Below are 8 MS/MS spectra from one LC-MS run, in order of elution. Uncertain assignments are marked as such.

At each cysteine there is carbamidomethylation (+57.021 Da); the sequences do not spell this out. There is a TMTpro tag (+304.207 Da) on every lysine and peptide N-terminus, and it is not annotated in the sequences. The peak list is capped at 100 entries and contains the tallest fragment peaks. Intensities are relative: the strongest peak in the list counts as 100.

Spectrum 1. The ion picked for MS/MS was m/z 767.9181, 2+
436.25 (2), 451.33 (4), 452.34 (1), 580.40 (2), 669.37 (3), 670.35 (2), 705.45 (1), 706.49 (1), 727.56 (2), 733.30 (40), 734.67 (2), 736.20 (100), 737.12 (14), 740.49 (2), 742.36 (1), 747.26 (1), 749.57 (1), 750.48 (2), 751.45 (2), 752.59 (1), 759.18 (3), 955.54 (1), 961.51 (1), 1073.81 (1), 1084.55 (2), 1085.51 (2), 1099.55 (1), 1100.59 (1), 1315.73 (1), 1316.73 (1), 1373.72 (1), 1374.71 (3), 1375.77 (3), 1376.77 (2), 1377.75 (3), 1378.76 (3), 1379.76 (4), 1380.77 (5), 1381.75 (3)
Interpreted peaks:
- 451.33: y1
- 452.34: y1 isotope
- 580.40: y2
- 759.18: prec-H2O++
- 1084.55: b6
- 1085.51: b6 isotope
Match: MSM(ox)VWEK (80%); or M(ox)SMVWEK (5%)
Too few site-determining ions to place the modification firmly.
Source protein: Dihydropyrimidinase-related protein 4 (DPYSL4, O14531)
Species: Homo sapiens

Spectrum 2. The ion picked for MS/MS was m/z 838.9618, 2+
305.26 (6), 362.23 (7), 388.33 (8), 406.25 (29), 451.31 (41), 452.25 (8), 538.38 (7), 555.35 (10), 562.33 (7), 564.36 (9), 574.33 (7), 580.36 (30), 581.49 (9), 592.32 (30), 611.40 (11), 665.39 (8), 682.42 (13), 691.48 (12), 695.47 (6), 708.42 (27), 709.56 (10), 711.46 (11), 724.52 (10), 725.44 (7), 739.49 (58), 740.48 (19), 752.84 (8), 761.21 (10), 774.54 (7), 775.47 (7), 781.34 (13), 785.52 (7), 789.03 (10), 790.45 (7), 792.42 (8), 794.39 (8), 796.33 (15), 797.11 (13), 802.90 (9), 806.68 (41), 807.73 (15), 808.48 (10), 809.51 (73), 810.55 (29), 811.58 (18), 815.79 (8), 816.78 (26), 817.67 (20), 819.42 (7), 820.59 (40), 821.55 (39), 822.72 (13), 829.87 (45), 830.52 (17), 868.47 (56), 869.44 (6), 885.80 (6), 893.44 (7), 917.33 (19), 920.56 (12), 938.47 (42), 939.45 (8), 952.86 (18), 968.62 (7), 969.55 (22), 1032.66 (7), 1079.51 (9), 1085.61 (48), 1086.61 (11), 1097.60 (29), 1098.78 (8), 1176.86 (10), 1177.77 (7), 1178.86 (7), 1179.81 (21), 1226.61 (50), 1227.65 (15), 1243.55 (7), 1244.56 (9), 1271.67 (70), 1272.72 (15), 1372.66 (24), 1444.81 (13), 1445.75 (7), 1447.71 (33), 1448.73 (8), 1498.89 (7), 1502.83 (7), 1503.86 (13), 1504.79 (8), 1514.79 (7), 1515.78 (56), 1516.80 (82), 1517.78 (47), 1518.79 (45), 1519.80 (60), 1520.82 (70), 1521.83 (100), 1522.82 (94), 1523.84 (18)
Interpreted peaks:
- 406.25: b1
- 451.31: y1
- 452.25: y1 isotope
- 562.33: y2-H2O
- 564.36: a2
- 574.33: b2-H2O
- 580.36: y2
- 581.49: y2 isotope
- 592.32: b2
- 691.48: y3-NH3
- 708.42: y3
- 709.56: y3 isotope
- 711.46: a3
- 739.49: b3
- 740.48: b3 isotope
- 792.42: y4-NH3
- 809.51: y4
- 810.55: y4 isotope
- 829.87: prec-H2O++
- 868.47: b4
- 869.44: b4 isotope
- 938.47: y5
- 939.45: y5 isotope
- 969.55: b5
- 1079.51: b6-H2O
- 1085.61: y6
- 1086.61: y6 isotope
- 1097.60: b6
- 1098.78: b6 isotope
- 1226.61: b7
- 1227.65: b7 isotope
- 1271.67: y7
- 1272.72: y7 isotope
Match: TWFETQEK (99%)
Formula: C65[13C]14H119N13[15N]4O22
Intensity explained: 40%
Source protein: Nesprin-1 (SYNE1, Q8NF91)
Species: Homo sapiens

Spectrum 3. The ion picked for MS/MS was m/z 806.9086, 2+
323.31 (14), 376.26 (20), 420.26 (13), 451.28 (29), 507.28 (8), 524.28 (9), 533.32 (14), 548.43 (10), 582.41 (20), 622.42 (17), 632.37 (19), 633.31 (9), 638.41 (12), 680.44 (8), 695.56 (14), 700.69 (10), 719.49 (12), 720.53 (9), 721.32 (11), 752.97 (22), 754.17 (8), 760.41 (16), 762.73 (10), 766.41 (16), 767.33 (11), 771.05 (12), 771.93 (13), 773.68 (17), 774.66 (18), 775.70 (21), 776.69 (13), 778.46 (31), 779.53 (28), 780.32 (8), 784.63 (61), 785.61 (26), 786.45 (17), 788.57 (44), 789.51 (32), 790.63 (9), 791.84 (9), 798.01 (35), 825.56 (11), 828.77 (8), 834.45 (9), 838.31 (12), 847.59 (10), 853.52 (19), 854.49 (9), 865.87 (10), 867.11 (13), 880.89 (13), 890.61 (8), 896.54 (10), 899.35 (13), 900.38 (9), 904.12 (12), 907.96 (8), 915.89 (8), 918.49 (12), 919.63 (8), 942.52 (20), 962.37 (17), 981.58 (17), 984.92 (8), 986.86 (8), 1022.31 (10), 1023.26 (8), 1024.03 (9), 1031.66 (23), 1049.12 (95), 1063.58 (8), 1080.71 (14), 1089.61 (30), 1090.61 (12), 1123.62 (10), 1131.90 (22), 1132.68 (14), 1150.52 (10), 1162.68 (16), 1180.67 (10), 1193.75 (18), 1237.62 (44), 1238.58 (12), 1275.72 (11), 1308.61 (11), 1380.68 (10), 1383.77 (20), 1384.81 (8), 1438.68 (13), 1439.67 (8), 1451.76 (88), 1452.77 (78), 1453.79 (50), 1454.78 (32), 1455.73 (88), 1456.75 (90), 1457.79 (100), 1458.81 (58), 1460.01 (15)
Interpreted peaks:
- 376.26: b1
- 507.28: y3-NH3
- 524.28: y3
- 798.01: prec-H2O++
- 834.45: y5
- 942.52: b6
- 962.37: y6
- 1063.58: y7
- 1089.61: b7
- 1090.61: b7 isotope
- 1150.52: y8
- 1237.62: y9
- 1238.58: y9 isotope
- 1275.72: b8
- 1438.68: b9
- 1439.67: b9 isotope
Match: ASSTQYFWYR (90%)
Formula: C70[13C]7H106N16[15N]2O20
Intensity explained: 13%
Source protein: Sodium- and chloride-dependent transporter XTRP3 (SLC6A20, Q9NP91)
Species: Homo sapiens

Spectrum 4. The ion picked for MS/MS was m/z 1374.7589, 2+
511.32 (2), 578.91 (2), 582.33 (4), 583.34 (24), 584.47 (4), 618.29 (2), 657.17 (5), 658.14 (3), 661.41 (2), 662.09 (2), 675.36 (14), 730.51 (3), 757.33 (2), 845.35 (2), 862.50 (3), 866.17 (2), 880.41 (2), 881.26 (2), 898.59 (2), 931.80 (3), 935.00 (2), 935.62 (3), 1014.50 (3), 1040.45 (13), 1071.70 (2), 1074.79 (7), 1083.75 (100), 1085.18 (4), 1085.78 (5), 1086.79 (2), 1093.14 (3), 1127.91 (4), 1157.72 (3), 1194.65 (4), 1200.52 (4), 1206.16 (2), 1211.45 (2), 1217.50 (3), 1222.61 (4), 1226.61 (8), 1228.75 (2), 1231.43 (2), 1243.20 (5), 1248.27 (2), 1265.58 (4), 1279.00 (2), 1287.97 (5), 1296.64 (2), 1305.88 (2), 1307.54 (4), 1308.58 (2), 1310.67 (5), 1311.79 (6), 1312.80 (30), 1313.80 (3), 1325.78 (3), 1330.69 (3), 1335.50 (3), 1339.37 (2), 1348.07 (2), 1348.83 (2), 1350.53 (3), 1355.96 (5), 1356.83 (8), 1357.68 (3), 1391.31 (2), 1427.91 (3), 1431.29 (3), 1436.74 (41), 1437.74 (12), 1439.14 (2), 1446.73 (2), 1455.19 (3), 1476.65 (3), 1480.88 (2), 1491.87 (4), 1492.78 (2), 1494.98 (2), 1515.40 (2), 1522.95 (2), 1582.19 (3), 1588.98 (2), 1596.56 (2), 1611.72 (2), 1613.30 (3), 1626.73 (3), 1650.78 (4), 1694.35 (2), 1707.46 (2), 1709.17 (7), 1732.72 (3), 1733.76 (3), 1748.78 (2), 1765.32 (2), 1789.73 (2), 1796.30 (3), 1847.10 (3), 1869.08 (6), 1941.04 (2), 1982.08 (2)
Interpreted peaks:
- 583.34: b2
- 584.47: b2 isotope
- 675.36: y6
- 862.50: b5-H2O
- 1040.45: y9
- 1083.75: y17++
- 1226.61: y11
- 1312.80: b6
- 1313.80: b6 isotope
- 1436.74: y13
- 1437.74: y13 isotope
- 1522.95: b8
- 1709.17: b10
- 1869.08: y14
- 1982.08: y15
Match: YDPSLKPLSVSYDQATSLR (99%)
Formula: C111[13C]14H200N26[15N]4O38
Intensity explained: 52%
Source protein: Carbonic anhydrase 2 (CA2, P00918)
Species: Homo sapiens

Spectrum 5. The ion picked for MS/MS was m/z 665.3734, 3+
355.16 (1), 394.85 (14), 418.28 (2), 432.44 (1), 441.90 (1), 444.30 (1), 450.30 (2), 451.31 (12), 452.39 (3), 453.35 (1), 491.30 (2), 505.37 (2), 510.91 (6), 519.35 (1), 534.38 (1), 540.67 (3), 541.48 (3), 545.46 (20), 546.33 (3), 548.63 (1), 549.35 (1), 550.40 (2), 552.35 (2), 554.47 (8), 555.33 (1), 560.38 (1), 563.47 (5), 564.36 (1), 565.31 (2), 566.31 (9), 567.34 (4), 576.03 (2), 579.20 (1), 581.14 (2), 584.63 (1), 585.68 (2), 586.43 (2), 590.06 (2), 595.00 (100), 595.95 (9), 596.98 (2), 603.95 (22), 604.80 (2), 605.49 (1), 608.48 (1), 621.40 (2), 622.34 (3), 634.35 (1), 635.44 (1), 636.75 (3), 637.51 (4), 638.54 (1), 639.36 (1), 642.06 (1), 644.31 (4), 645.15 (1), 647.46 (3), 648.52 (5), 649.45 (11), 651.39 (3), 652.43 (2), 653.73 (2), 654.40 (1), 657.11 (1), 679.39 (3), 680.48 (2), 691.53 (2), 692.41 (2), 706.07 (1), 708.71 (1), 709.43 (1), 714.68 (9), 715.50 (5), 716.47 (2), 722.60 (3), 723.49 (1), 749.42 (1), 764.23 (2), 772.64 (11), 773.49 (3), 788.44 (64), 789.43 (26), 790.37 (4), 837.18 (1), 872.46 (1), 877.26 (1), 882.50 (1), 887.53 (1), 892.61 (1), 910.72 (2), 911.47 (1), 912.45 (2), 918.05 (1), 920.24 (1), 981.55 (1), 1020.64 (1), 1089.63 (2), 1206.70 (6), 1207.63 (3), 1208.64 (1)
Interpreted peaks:
- 394.85: y7++
- 545.46: b7-H2O++ or y4-H2O
- 554.47: b7++
- 563.47: y4
- 564.36: y4 isotope
- 595.00: b8-H2O++
- 603.95: b8++
- 648.52: b3-H2O
- 649.45: b3-NH3
- 788.44: y7
- 789.43: y7 isotope
- 910.72: b14++
- 1089.63: b7-H2O
- 1206.70: b8
- 1207.63: b8 isotope
Match: LTFPEQSVPGALQFR (99%)
Formula: C86[13C]7H145N21[15N]2O25
Intensity explained: 59%
Source protein: 2'-5'-oligoadenylate synthase 3 (OAS3, Q9Y6K5)
Species: Homo sapiens

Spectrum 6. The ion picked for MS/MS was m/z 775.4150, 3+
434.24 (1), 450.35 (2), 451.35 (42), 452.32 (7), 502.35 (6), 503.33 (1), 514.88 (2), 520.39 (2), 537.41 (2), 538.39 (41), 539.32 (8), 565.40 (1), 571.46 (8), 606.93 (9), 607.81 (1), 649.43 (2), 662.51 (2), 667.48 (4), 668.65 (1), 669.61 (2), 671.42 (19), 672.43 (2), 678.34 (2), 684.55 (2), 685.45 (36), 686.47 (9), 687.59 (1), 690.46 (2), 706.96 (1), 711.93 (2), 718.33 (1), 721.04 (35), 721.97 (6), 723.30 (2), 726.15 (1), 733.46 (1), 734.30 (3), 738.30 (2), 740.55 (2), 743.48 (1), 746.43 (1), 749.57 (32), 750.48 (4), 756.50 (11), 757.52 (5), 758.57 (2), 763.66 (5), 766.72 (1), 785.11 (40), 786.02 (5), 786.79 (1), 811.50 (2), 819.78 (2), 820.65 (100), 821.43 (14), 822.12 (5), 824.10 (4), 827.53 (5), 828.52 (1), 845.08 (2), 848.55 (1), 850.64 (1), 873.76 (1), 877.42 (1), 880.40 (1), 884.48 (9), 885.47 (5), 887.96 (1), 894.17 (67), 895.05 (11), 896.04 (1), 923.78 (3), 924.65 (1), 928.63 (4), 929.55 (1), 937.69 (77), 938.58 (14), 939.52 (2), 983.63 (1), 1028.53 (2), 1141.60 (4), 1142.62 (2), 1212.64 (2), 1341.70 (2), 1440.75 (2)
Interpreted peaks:
- 451.35: y1
- 452.32: y1 isotope
- 538.39: y2
- 539.32: y2 isotope
- 571.46: b8++
- 606.93: b9++
- 671.42: b10++
- 685.45: y3
- 686.47: y3 isotope
- 721.04: b11++
- 740.55: b12-H2O++
- 749.57: b12++
- 756.50: y4
- 757.52: y4 isotope
- 785.11: b13++
- 820.65: b14++
- 827.53: y5
- 828.52: y5 isotope
- 884.48: y6
- 885.47: y6 isotope
- 894.17: b15++
- 928.63: b16-H2O++
- 937.69: b16++
- 1028.53: b7
- 1141.60: b8
- 1142.62: b8 isotope
Match: STTTSDMIAEVGAAFSK (99%)
Formula: C88[13C]14H168N20[15N]4O34S
Intensity explained: 79%
Source protein: ATP-dependent (S)-NAD(P)H-hydrate dehydratase (NAXD, Q8IW45)
Species: Homo sapiens

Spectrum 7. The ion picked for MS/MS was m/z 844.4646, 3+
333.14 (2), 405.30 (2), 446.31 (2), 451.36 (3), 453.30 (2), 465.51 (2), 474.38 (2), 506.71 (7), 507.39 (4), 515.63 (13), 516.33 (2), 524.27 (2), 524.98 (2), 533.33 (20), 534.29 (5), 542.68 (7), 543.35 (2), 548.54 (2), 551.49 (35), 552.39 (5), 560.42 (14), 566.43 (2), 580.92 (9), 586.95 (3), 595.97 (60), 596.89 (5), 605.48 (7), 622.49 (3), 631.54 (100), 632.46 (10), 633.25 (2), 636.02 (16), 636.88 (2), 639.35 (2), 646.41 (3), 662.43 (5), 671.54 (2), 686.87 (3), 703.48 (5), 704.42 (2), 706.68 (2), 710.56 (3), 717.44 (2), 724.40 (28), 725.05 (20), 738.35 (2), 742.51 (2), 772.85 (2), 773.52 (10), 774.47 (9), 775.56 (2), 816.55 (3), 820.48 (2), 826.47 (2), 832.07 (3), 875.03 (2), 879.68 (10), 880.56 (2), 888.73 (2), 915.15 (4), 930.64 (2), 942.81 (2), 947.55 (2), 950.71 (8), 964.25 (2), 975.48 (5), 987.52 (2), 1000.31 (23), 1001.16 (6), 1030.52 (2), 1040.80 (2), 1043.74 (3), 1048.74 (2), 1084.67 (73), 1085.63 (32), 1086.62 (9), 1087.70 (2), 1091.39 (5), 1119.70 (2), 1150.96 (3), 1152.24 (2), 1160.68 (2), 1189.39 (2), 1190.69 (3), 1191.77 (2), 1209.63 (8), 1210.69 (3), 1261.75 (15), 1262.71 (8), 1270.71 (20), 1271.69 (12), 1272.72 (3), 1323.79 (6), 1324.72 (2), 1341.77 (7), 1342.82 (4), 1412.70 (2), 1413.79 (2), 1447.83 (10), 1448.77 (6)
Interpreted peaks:
- 333.14: y3
- 446.31: y4
- 533.33: y5
- 534.29: y5 isotope
- 560.42: b8++
- 595.97: b9++
- 631.54: b10++
- 632.46: y6
- 636.02: y12++
- 646.41: b3
- 671.54: y13++
- 703.48: y7
- 704.42: y7 isotope
- 724.40: b11++
- 742.51: y15++
- 774.47: y8
- 775.56: y8 isotope
- 879.68: b14++
- 915.15: b15++
- 947.55: b6
- 950.71: b16++
- 1000.31: b17++
- 1043.74: b18++
- 1084.67: y11
- 1085.63: y11 isotope
- 1119.70: b8
- 1190.69: b9
- 1191.77: b9 isotope
- 1261.75: b10
- 1262.71: b10 isotope
- 1270.71: y12
- 1271.69: y12 isotope
- 1323.79: y13-H2O
- 1341.77: y13
- 1342.82: y13 isotope
- 1447.83: b11
- 1448.77: b11 isotope
Match: LIDAETTAAAWPNVAAVSITGR (99%)
Formula: C106[13C]7H184N28[15N]2O35
Intensity explained: 67%
Source protein: Triokinase/FMN cyclase (TKFC, Q3LXA3)
Species: Homo sapiens

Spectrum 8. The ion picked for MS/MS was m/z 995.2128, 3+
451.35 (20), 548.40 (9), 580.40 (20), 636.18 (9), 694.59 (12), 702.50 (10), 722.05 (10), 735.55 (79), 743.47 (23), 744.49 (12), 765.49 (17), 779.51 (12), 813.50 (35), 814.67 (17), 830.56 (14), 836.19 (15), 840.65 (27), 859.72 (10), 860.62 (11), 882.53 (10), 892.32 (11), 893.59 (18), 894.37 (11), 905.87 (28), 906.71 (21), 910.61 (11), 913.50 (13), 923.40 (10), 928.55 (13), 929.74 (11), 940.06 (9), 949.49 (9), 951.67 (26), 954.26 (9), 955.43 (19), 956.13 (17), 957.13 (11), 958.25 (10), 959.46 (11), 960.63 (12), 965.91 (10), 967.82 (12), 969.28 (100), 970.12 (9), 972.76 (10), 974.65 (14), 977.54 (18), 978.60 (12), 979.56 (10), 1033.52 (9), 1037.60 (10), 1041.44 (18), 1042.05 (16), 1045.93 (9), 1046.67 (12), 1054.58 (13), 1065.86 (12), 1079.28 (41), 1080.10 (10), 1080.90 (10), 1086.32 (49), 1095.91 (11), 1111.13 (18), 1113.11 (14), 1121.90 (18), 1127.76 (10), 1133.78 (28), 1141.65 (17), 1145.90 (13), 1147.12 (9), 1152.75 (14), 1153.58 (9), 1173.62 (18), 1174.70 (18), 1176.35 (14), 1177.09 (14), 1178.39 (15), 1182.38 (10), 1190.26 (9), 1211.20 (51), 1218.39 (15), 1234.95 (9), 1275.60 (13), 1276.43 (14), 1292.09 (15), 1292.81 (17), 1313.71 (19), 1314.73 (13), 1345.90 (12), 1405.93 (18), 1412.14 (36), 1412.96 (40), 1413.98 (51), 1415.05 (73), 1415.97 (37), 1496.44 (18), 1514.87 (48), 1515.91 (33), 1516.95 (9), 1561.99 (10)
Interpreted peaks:
- 735.55: b8++
- 765.49: b4
- 813.50: y7
- 814.67: y7 isotope
- 840.65: b10++
- 928.55: y8
- 949.49: b12++
- 1086.32: b15++
- 1121.90: b16++
- 1173.62: y11
- 1174.70: y19++
- 1178.39: b17++
- 1234.95: b18++
- 1275.60: y21++
- 1292.09: b19++
- 1514.87: y14
- 1515.91: y14 isotope
Match: ETTEQSGKPIMSSADALLDLIR (99%)
Formula: C116[13C]14H221N29[15N]4O43S
Intensity explained: 23%
Source protein: Excitatory amino acid transporter 5 (SLC1A7, O00341)
Species: Homo sapiens

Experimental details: The sample was sourced from Homo sapiens. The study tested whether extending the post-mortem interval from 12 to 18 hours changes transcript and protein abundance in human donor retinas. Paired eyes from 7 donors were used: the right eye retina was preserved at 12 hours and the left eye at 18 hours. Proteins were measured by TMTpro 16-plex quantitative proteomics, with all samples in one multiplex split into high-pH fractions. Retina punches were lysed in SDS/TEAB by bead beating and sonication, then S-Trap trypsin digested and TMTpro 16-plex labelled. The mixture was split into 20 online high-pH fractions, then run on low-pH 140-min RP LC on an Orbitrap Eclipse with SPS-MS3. Digestion protease: trypsin. Fragment spectra were generated by CID and measured on Orbitrap Eclipse. Low-resolution MS/MS; allow 0.5 m/z on fragment masses.